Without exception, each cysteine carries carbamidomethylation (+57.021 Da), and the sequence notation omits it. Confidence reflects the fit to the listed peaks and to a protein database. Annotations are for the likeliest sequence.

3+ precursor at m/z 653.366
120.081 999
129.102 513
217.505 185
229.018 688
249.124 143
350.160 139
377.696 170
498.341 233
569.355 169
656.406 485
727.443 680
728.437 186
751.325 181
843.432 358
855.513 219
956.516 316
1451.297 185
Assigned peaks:
120.081 F immonium
727.443 y7
656.406 y6
843.432 b8
956.516 b9
498.341 y4
377.696 b7-H2O(2+)
249.124 internal FT
Call: KFTPNPSAIFQASAPRIL (0.90)
Mods: none
Matched intensity: 58%
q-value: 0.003
From protein: MAP6 domain-containing protein 1 (MAP6D1, Q9H9H5)
Organism: Homo sapiens
Measured neutral mass: 1957.076 Da
Specificity: one end was not made by the enzyme
Stretches of unproven order: K1-A8, F10-Q11, S13-A14, P15-L18

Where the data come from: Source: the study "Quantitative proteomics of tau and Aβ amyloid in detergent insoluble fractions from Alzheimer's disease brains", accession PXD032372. Species of origin: Homo sapiens. The sample: material: frontal cortex; clinical group: Alzheimer's disease. The peptides result from digestion with Lys-N. Spectra from Orbitrap Eclipse, fragmentation method HCD.